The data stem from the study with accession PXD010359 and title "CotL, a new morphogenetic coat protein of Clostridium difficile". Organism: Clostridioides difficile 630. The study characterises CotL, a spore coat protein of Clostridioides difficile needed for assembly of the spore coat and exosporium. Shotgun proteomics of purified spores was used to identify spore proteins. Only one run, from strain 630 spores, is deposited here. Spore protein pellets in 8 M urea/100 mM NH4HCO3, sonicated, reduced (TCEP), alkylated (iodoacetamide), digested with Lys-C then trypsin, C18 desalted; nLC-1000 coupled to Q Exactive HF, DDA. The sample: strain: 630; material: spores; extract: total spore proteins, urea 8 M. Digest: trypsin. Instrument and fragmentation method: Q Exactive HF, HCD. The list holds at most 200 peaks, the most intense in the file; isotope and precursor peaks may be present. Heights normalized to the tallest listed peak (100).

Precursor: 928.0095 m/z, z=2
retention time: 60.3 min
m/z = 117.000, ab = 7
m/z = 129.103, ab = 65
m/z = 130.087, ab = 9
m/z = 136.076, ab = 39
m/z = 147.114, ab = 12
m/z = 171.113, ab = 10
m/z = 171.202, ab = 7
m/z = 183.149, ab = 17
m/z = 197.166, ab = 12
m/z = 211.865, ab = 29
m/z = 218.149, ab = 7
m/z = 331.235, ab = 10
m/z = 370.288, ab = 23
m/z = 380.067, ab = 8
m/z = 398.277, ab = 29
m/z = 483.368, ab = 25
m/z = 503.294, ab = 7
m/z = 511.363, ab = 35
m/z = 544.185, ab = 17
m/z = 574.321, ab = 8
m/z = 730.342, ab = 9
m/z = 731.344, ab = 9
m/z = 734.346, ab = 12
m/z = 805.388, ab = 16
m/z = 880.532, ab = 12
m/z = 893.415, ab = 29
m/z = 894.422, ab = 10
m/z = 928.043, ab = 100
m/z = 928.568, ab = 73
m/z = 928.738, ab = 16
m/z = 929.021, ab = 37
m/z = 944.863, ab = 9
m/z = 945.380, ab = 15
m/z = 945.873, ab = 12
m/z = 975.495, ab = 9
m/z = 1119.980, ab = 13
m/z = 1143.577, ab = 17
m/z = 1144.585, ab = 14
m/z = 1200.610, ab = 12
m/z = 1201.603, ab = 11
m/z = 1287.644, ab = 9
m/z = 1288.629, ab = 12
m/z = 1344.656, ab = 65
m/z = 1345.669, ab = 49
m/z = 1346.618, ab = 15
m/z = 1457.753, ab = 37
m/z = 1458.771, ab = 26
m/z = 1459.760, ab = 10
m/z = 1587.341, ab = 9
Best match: KVAVIGSGPAGLAC[Carbamidomethyl]AGDLAK
P(correct): 99%
Elemental formula: C80H139N23O25S
Precursor mass error: +0.6 ppm
Matched intensity: 45%
Bond coverage: 12 of 19
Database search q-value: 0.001
Species: Clostridioides difficile
Measured neutral mass: 1854.004 Da
Specificity: one end was not made by the enzyme
Residues the ladder does not order: K1-V4, P9-A10, G11-L12, A15-D17
Marked peaks: [(147.114, "y(1)"), (218.149, "y(2)"), (331.235, "y(3)"), (574.321, "y(6)"), (734.346, "y(7)"), (805.388, "y(8)"), (975.495, "y(10)"), (1143.577, "y(12)"), (1200.610, "y(13)"), (1287.644, "y(14)"), (1344.656, "y(15)"), (1457.753, "y(16)"), (398.277, "b(4)"), (511.363, "b(5)"), (880.532, "b(10)"), (129.103, "y(1)-H2O"), (130.087, "y(1)-NH3"), (483.368, "a(5)"), (171.113, "internal-VA"), (1144.585, "y(12) isotope"), (1201.603, "y(13) isotope"), (1345.669, "y(15) isotope")]